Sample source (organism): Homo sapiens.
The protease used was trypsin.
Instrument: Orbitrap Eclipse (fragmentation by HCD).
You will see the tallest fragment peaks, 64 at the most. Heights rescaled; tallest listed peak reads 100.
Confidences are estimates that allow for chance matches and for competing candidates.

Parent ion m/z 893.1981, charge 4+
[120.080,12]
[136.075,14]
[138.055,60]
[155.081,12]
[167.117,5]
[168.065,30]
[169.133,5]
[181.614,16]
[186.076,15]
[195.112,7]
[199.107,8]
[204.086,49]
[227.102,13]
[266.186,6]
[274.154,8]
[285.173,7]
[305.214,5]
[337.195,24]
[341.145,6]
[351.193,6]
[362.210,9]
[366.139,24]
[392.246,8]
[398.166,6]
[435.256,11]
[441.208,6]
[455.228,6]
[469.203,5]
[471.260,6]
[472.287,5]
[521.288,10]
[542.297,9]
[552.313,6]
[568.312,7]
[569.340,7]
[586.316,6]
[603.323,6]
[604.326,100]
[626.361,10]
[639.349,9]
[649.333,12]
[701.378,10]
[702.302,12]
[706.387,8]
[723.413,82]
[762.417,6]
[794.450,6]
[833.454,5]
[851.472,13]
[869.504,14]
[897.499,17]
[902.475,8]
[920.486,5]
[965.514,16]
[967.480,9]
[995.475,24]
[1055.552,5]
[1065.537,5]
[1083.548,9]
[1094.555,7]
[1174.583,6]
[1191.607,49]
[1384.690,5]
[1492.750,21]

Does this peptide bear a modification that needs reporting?
Yes, record a TMTpro tag on the N-terminus and phosphorylation on T3.

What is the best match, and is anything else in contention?
(tmtpro)-SET(ph)PPVPPPPPYLASYPGFPENGAPGPPISR (confident)

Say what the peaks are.
120.080 imm(F), 136.075 imm(Y), 155.081 internal PG, 167.117 internal PP-28, 195.112 internal PP, 199.107 internal PE-28, 227.102 internal PE, 285.173 y5^2+, 305.214 whole tag, 341.145 internal PEN, 362.210 y7^2+, 392.246 b1, 398.166 internal PENG, 455.228 internal PPPY, 469.203 internal PENGA, 471.260 internal PPYL, 472.287 y4, 521.288 b2, 542.297 internal PPYLA, 552.313 y5-17, 568.312 internal PPPYL, 569.340 y5, 604.326 b3-98, 626.361 y6, 639.349 internal PPPYLA, 649.333 internal PPPPPY, 701.378 b4-98, 702.302 b3, 706.387 y7-17, 723.413 y7, 794.450 y8, 833.454 y9-18, 851.472 y9, 897.499 b6-98, 965.514 y10, 967.480 a6, 995.475 b6, 1094.555 y11, 1174.583 y12-17, 1191.607 y12, 1492.750 y15